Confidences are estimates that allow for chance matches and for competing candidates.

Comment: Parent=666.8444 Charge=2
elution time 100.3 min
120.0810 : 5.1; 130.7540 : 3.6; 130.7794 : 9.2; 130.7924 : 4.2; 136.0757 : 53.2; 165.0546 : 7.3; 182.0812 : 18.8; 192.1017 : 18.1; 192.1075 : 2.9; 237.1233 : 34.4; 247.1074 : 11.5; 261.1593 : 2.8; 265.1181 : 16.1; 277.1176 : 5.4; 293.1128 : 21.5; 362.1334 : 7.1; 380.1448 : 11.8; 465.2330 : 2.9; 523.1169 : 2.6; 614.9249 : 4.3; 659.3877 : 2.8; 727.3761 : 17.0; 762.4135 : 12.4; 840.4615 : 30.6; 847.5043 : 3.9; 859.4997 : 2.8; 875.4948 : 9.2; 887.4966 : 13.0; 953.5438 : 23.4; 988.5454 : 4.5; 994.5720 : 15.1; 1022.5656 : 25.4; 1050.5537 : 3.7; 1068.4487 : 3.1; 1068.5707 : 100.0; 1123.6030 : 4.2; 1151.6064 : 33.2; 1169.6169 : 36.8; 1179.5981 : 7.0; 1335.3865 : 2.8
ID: YTDLLRLFEY
Confidence: near certain
Elemental formula: C64H93N13O18
Monoisotopic mass: 1331.6762 Da
Precursor mass error: -1.4 ppm
Intensity explained: 84%
Source protein: Serine/threonine-protein phosphatase PP1-beta catalytic subunit (PPP1CB, P62140)
Residues: 68-77
Observed mass: 1331.674 Da
Annotated peaks: immonium F at 120.0810; immonium Y at 136.0757; y1 at 182.0812; a2 at 237.1233; b2-H2O at 247.1074; internal-LF at 261.1593; b2 at 265.1181; internal-FE at 277.1176; y2-H2O at 293.1128; b3-H2O at 362.1334; b3 at 380.1448; y5 at 727.3761; b6 at 762.4135; y6 at 840.4615; a7 at 847.5043; b7 at 875.4948; y7 at 953.5438; a8 at 994.5720; b8 at 1022.5656; y8-H2O at 1050.5537; y8 at 1068.5707; b9 at 1151.6064; y9 at 1169.6169

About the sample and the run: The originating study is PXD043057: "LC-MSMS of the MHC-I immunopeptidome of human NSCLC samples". Species: Homo sapiens. Recorded for this sample: material: lung tumor tissue; clinical group: non-small cell lung carcinoma; extract: MHC class I immunoprecipitation (W6/32), eluted peptides. Digestion enzyme: none used. The instrument used was orbitrap.